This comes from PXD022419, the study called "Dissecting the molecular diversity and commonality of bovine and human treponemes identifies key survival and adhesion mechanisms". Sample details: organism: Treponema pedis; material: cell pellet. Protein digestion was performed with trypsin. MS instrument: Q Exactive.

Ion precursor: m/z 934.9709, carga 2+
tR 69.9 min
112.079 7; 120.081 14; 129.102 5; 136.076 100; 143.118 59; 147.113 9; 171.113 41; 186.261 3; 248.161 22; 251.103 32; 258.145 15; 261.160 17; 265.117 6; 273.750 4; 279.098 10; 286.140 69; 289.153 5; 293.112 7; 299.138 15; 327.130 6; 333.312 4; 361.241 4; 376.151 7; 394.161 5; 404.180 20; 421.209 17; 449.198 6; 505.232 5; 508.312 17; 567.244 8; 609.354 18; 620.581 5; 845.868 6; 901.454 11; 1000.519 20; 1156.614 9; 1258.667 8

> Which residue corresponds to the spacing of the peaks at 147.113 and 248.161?
A gap of 101.048 fits threonine (T), residue mass 101.048.

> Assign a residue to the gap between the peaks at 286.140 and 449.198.
The interval measures 163.058 and matches tyrosine (Y), residue mass 163.063.

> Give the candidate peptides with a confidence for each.
* GLDYYTGVVYETFLTK | 0.99

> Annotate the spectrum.
120.08 F immonium, 129.10 y1-H2O+, 136.08 Y immonium, 143.12 a2+, 147.11 y1+, 171.11 b2+, 248.16 y2+, 258.15 a3+, 261.16 internal FL, 265.12 internal YT, 286.14 b3+, 293.11 internal YE, 299.14 internal YY-CO, 327.13 internal YY, 361.24 y3+, 394.16 internal YET, 449.20 b4+, 508.31 y4+, 609.35 y5+, 901.45 y7+, 1000.52 y8+, 1156.61 y10+

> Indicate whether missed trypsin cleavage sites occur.
Count: 0.

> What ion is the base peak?
At m/z 136.076: Y immonium, corresponding to the immonium ion of tyrosine.

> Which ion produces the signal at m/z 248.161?
The m/z 248.161 peak is y2+, meaning the last 2 residues (TK), charge 1+.

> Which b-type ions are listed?
b2, b3 and b4.